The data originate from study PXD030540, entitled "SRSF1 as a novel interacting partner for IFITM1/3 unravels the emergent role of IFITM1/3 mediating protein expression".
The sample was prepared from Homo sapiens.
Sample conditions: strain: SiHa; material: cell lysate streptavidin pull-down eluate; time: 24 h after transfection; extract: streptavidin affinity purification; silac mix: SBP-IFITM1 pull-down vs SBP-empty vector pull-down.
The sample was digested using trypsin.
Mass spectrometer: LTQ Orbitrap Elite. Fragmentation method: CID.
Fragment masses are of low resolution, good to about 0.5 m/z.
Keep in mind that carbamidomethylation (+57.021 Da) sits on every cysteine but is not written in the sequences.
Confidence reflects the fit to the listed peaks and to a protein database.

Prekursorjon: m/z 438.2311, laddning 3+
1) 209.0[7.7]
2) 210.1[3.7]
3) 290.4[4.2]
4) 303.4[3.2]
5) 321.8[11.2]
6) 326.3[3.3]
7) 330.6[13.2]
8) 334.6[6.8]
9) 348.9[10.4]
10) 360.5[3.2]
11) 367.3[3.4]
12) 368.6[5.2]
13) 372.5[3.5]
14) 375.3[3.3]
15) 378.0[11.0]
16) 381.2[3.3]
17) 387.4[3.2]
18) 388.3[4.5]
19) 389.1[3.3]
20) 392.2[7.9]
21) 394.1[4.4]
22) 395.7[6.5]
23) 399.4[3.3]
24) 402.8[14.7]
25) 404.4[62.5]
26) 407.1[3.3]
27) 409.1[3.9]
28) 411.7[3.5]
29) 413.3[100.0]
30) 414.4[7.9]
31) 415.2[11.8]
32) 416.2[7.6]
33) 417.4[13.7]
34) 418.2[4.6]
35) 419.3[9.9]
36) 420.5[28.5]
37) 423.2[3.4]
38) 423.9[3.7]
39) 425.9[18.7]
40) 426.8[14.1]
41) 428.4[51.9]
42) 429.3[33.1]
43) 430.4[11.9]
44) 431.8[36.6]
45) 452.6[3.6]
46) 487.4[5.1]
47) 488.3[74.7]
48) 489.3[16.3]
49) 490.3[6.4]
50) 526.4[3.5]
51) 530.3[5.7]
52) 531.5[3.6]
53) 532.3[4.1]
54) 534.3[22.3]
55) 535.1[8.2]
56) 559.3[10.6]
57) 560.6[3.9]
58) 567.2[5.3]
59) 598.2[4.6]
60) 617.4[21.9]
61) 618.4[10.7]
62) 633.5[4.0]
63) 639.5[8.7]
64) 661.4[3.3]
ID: R(+6)LPDAHSDYAR(+6) (confidence 95%)
Elemental formula: C43[13C]12H85N19O18
Share of listed intensity explained: 42%
Bonds covered: 5 of 10
From protein: RNA-binding protein 14 (RBM14, Q96PK6)
Location: 637-647
Protein's organism: Homo sapiens
Observed mass: 1311.671 Da
Residues the ladder does not order: R1-D4, Y9-R11
Matched peaks: b6^2 = 348.9; y6^2 = 378.0; y7-H2O^2 = 404.4; y7^2 = 413.3; y3 = 415.2; b4 = 488.3; b4 iso1 = 489.3; y4 = 530.3; b5 = 559.3; y5 = 617.4; y5 iso1 = 618.4